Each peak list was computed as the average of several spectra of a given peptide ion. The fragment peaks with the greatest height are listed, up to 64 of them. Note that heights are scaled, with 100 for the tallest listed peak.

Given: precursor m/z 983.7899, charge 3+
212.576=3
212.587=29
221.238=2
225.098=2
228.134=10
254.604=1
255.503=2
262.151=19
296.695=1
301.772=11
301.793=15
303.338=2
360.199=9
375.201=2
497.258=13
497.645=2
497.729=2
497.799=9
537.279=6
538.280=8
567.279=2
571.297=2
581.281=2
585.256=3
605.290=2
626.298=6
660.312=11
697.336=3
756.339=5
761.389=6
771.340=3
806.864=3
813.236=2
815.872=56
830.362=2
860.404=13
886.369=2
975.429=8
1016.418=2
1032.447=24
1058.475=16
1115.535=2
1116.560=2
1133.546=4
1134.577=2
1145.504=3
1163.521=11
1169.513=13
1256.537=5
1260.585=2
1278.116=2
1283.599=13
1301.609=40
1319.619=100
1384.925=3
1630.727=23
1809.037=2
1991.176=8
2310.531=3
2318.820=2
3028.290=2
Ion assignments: y3 at 360.199, y4 at 497.258, y5 at 626.298, y6 at 697.336, y7 at 860.404, y8 at 975.429, y10 at 1169.513, y10 2+ at 585.256, y11 at 1256.537, y14 at 1630.727, y14 2+ at 815.872, b11 at 1163.521, b12 at 1319.619, b12 2+ at 660.312, y14-H2O 2+ at 806.864, b11-H2O at 1145.504, b12-H2O at 1301.609, internal SH at 225.098, internal LN at 228.134, internal LNF at 375.201
Suggested sequence: AKMLDAGMN[Deamidated]VMRLNFSHGDYAEHGQR - 85%
Modifications: deamidation on N9
Calculated mass: 2948.3480 Da
Bonds covered: 10 of 25
Source protein: Pyruvate kinase I (pykF, P0AD61)
Taxon: Escherichia coli

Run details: In terms of species, the sample is from Escherichia coli. How were the ions fragmented? By HCD.